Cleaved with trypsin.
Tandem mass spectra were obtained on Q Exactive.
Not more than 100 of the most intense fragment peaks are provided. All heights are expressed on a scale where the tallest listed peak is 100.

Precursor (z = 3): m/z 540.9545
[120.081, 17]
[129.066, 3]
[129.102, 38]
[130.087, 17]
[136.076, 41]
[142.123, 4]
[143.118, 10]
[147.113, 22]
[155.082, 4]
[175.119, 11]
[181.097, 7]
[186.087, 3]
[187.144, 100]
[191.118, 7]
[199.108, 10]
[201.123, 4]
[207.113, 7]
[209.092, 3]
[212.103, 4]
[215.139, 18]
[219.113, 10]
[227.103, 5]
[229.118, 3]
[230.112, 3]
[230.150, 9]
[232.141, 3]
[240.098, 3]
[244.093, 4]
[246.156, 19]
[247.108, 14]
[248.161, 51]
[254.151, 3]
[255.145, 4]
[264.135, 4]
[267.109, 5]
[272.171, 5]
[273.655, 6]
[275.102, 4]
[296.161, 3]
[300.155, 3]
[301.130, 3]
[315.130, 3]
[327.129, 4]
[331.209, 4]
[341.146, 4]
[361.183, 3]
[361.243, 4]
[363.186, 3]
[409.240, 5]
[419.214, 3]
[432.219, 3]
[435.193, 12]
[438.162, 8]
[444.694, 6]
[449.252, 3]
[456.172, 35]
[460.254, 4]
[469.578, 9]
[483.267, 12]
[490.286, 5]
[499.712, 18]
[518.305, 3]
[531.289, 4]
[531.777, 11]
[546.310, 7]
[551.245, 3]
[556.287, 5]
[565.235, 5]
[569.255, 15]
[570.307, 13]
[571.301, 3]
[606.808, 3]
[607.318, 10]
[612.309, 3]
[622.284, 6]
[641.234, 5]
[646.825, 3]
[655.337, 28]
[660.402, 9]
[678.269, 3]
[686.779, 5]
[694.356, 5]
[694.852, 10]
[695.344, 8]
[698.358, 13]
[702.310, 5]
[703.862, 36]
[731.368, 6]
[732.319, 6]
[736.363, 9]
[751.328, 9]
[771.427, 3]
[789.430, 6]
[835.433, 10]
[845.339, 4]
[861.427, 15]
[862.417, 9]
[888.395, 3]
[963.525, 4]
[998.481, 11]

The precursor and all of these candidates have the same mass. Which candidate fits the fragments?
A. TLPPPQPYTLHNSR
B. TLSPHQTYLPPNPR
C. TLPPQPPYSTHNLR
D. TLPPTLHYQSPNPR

Which one? D, TLPPTLHYQSPNPR.

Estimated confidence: 99%
Explained peaks: 136.08: imm Y | 175.12: y1 | 187.14: a2 | 215.14: b2 | 255.15: y2-17 | 272.17: y2 | 296.16: internal PPT | 409.24: b4 | 449.25: internal PTLH | 469.58: y12^3 | 483.27: y4 | 556.29: y9^2 | 570.31: y5 | 606.81: y10^2 | 646.83: y11-17^2 | 655.34: y11^2 | 694.85: y12-18^2 | 695.34: y12-17^2 | 698.36: y6 | 703.86: y12^2 | 861.43: y7 | 998.48: y8
Probable co-eluting peptide: TLQEGQKVEFDVAR (3+, m/z 540.62): 246.16: y2 | 460.25: y4 | 607.32: y5 | 736.36: y6 | 835.43: y7 | 963.53: y8